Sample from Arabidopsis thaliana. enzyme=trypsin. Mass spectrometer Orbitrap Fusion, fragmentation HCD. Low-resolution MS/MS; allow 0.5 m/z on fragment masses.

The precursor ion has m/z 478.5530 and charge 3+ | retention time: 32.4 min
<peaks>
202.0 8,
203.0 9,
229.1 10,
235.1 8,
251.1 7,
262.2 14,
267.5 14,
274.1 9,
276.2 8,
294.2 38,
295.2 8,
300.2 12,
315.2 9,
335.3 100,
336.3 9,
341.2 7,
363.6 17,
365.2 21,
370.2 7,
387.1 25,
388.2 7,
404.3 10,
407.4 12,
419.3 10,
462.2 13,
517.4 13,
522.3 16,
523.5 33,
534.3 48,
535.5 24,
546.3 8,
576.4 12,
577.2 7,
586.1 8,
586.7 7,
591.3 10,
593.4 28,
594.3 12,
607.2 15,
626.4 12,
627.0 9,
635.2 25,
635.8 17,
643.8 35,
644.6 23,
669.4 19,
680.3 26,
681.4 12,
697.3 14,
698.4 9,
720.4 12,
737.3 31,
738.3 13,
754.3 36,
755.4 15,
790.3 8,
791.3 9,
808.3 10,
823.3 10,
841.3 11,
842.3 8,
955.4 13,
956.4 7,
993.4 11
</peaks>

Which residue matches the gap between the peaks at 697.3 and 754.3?
They sit 57.0 apart, and that matches glycine (G) (residue mass 57.0).

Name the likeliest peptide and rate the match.
FDRDYGSNNAFK [99%]

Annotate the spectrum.
ion	m/z
y2	294.2
y3	365.2
y5	593.4
y6	680.3
y7	737.3
y10^2	586.1
y11^2	643.8
b3	419.3
b4	534.3
b4^2	267.5
b5	697.3
b6	754.3
b7	841.3
b8	955.4
y2-H2O	276.2
y4-NH3	462.2
b7-H2O	823.3
a2	235.1
y5 isotope	594.3
y6 isotope	681.4
y7 isotope	738.3
b6 isotope	755.4
b7 isotope	842.3
b8 isotope	956.4

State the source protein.
Plant UBX domain-containing protein 10 (PUX10, Q9M0N1), residues 171 to 182; number of other genes with the same peptide: 3.

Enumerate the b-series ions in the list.
b3, b4, b5, b6, b7 and b8.

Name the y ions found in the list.
y2, y3, y5, y6, y7, y10 and y11.